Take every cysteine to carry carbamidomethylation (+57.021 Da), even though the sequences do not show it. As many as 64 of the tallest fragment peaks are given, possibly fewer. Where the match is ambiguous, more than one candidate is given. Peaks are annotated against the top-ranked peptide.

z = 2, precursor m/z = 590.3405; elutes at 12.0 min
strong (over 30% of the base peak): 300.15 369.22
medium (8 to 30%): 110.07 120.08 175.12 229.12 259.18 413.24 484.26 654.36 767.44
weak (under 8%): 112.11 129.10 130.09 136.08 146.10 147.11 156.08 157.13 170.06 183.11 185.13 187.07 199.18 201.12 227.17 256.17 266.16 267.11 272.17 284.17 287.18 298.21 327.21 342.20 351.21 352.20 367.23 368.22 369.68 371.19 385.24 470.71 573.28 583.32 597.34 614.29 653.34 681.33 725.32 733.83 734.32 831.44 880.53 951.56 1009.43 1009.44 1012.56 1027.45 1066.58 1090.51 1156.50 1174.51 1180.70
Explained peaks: 175.12 = y1, 369.22 = y3, 484.26 = y4, 583.32 = y5, 654.36 = y6, 767.44 = y7, 880.53 = y8, 951.56 = y9, 1066.58 = y10, 229.12 = b2, 300.15 = b3, 413.24 = b4, 351.21 = y3-H2O, 352.20 = y3-NH3, 201.12 = a2, 385.24 = a4, 157.13 = internal AL-CO, 185.13 = internal AL, 187.07 = internal DA, 199.18 = internal LL-CO, 227.17 = internal LL, 298.21 = internal ALL
Top candidate: IDALLAVDPPR - secure, 99%
Modifications: none
Calculated mass: 1178.6659 Da
Intensity explained: 71%
Bonds covered: 9 of 10
Observed mass: 1178.666 Da
Residues the ladder does not order: none

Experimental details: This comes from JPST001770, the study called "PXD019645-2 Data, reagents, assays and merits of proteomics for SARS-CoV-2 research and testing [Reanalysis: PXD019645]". The sample was digested using trypsin. Spectra from Orbitrap Fusion Lumos.